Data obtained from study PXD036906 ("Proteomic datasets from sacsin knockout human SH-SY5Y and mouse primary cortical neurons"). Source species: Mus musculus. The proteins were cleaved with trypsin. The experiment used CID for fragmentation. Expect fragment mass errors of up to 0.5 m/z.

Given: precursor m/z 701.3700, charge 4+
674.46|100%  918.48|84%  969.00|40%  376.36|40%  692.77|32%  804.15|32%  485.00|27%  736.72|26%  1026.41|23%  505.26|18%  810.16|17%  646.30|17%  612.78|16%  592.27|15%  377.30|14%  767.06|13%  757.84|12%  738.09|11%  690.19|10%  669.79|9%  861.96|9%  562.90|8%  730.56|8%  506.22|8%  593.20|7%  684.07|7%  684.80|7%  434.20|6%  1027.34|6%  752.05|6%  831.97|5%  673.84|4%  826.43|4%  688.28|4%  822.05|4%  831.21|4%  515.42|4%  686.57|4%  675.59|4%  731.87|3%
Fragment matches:
376.36	y_1+
505.26	y_2+
592.27	y_3+
434.20	y_5++
485.00	y_6++
831.21	y_12++
861.96	b_14++
918.48	b_15++
969.00	b_16++
1026.41	b_17++
822.05	y_12-H2O++
377.30	y_1+ M+1
506.22	y_2+ M+1
593.20	y_3+ M+1
Proposed peptide: [TMT6plex]-AVSQVLDSLEEIHALTDC[Carbamidomethyl]SEK[TMT6plex]
ID confidence: very likely, 90%
Other contenders: none
Modified residues: a TMT 6/10/11-plex tag on the N-terminus, carbamidomethylation on C18 and a TMT 6/10/11-plex tag on K21; Molecular formula: C114[13C]8H202N28[15N]2O42S; Calculated monoisotopic mass: 2801.4523 Da; Intensity explained: 45%; Bond coverage: 8 of 20; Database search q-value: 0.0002; Organism: Mus musculus; Observed mass: 2801.451 Da; Stretches of unproven order: A1-L9, E10-A14